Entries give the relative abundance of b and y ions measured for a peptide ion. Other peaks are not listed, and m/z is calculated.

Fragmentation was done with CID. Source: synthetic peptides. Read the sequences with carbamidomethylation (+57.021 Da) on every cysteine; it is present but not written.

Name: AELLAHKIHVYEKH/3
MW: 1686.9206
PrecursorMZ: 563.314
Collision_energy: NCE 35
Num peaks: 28
201.087 5 b2+
284.172 2 y2+
314.171 7 b3+
338.177 1 y5++
406.706 3 y6++
427.255 2 b4+
463.248 2 y7++
498.292 3 b5+
507.298 11 b9++
527.296 7 y8++
576.278 4 y4+
595.825 14 y9++
631.344 16 y10++
635.351 3 b6+
638.364 5 b11++
675.346 7 y5+
687.886 16 y11++
702.885 48 b12++
744.428 27 y12++
763.446 2 b7+
766.933 100 b13++
808.949 2 y13++
812.405 3 y6+
876.530 3 b8+
925.489 2 y7+
1013.589 2 b9+
1112.657 5 b10+
1275.721 1 b11+

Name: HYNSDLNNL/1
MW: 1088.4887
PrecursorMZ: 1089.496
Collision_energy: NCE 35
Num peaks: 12
360.188 2 y3+
415.172 11 b3+
473.272 1 y4+
502.204 6 b4+
588.299 2 y5+
617.231 55 b5+
675.331 3 y6+
730.315 67 b6+
789.374 21 y7+
844.358 77 b7+
952.437 21 y8+
958.401 100 b8+

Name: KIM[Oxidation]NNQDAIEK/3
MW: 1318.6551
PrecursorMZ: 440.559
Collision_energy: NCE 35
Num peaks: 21
147.113 10 y1+
230.642 5 y4++
242.186 5 b2+
276.155 15 y2+
288.155 2 y5++
309.157 18 b5++
352.185 12 y6++
373.187 73 b6++
389.222 55 b3+
409.206 10 y7++
430.700 40 b7++
460.277 43 y4+
466.219 43 b8++
503.265 8 b4+
522.761 10 b9++
539.745 5 y9++
575.304 100 y5+
587.282 18 b10++
596.287 8 y10++
617.308 8 b5+
703.362 10 y6+

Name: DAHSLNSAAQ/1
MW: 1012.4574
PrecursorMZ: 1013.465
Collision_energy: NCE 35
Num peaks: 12
324.130 1 b3+
411.162 3 b4+
490.226 1 y5+
524.246 7 b5+
603.310 2 y6+
638.289 13 b6+
690.342 2 y7+
725.321 9 b7+
796.358 32 b8+
827.401 19 y8+
867.396 100 b9+
898.438 10 y9+

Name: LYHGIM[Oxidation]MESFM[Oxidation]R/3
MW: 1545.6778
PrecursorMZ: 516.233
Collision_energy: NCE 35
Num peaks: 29
175.119 4 y1+
207.610 2 b3++
235.115 3 y3++
277.155 2 b2+
278.631 9 y4++
292.663 2 b5++
322.154 7 y2+
343.152 3 y5++
366.181 24 b6++
408.673 7 y6++
414.214 4 b3+
431.701 18 b7++
469.223 23 y3+
471.235 3 b4+
482.190 42 y7++
496.222 86 b8++
539.738 15 b9++
556.255 100 y4+
567.243 2 y9++
584.319 12 b5+
613.273 1 b10++
635.773 5 y10++
685.297 26 y5+
686.790 9 b11++
717.304 1 y11++
731.354 17 b6+
816.338 21 y6+
862.395 8 b7+
991.438 7 b8+

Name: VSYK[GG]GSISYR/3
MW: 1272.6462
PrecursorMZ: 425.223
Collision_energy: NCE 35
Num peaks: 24
175.119 29 y1+
187.108 29 b2+
213.111 9 y3++
269.653 30 y4++
296.658 23 b4++
313.169 7 y5++
325.169 5 b5++
338.182 31 y2+
341.680 7 y6++
350.171 7 b3+
368.685 30 b6++
425.214 3 y3+
462.749 11 y7++
468.743 9 b8++
538.298 47 y4+
544.280 100 y8++
550.275 5 b9++
587.796 51 y9++
592.309 16 b4+
625.330 6 y5+
649.330 9 b5+
682.352 16 y6+
736.362 21 b6+
849.446 3 b7+